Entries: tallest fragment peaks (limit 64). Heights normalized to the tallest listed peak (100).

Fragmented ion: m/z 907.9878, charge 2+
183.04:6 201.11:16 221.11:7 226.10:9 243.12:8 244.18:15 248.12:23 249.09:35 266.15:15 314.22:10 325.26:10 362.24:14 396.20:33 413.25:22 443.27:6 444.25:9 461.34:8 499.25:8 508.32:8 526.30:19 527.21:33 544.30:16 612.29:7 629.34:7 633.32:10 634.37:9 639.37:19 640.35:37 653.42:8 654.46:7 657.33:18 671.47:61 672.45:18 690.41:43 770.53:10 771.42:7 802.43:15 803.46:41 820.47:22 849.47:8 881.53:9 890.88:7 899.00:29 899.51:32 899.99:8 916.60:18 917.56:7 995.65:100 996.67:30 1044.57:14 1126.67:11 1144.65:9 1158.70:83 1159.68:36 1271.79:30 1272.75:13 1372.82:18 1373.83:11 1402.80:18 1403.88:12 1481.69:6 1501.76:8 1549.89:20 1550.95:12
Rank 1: QHFMLYPQVPIVNTK
Conf.: 0.99
Modified residues: none; Calculated mass: 1813.9549 Da; Error: +3.4 ppm; Bonds covered: 9 of 14; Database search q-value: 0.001; Species: Nitrosopumilus maritimus; Precursor neutral mass: 1813.961 Da; Order not fixed by the main ion series: Q1-H2, P7-Q8, P10-I11, N13-K15
Labelled peaks: 248.12: b(2)-18 or y(2), 249.09: b(2)-17, 266.15: b(2), 362.24: y(3), 396.20: b(3)-17, 413.25: b(3), 443.27: y(4)-18, 444.25: y(4)-17, 461.34: y(4), 526.30: b(4)-18, 527.21: b(4)-17, 544.30: b(4), 629.34: a(5), 639.37: b(5)-18, 640.35: b(5)-17, 653.42: y(6)-18, 657.33: b(5), 671.47: y(6), 672.45: y(6) iso1, 770.53: y(7), 802.43: b(6)-18, 803.46: b(6)-17, 820.47: b(6), 881.53: y(8)-17, 899.00: p-18(2+), 995.65: y(9), 996.67: y(9) iso1, 1126.67: b(9)-18, 1144.65: b(9), 1158.70: y(10), 1159.68: y(10) iso1, 1271.79: y(11), 1272.75: y(11) iso1, 1402.80: y(12), 1403.88: y(12) iso1, 1549.89: y(13) or b(13)-18

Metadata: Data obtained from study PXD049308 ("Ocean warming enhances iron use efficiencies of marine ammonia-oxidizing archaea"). Species sampled: Nitrosopumilus maritimus SCM1. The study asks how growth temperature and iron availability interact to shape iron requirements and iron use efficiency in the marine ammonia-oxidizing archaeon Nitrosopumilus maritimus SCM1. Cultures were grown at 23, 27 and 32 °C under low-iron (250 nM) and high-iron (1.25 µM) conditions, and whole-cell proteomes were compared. Sample conditions: strain: SCM1; material: whole cells; medium: trace metal clean medium with 1 mM ammonia. The protease used was trypsin. Which instrument? Orbitrap Fusion. Fragment masses are of low resolution, good to about 0.5 m/z.